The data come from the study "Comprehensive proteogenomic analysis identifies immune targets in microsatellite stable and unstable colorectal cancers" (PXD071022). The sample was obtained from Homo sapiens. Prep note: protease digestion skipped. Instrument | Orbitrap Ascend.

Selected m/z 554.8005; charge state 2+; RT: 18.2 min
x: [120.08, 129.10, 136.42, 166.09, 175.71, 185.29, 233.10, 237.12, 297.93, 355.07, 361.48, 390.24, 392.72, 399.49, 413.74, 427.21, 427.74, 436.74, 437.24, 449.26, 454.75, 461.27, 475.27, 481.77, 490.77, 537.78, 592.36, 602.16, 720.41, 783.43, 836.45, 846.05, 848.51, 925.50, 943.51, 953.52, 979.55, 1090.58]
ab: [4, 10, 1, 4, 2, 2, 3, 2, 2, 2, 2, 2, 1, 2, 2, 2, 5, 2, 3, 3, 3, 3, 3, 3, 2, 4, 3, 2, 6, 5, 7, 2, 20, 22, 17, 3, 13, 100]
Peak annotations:
ion	m/z
imm. F	120.08
y_1	166.09
a_2	233.10
y_2	237.12
b_7-H2O²⁺	427.74
b_7²⁺	436.74
y_8-NH3²⁺	481.77
y_5	592.36
y_6	720.41
b_6-H2O	783.43
y_7	848.51
b_8-H2O	925.50
b_8	943.51
y_8	979.55
First choice: EMKQRKAAF
Conf.: 0.99
Alternatives: -
PTMs: none | Molecular formula: C48H81N15O13S | Calculated mass: 1107.5859 Da | Mass error: +0.5 ppm | Bonds covered: 6 of 8 | Protein: EF-hand domain-containing protein D2 (EFHD2, Q96C19) | Organism: Homo sapiens | Observed mass: 1107.586 Da | Residues the ladder does not order: R5-A7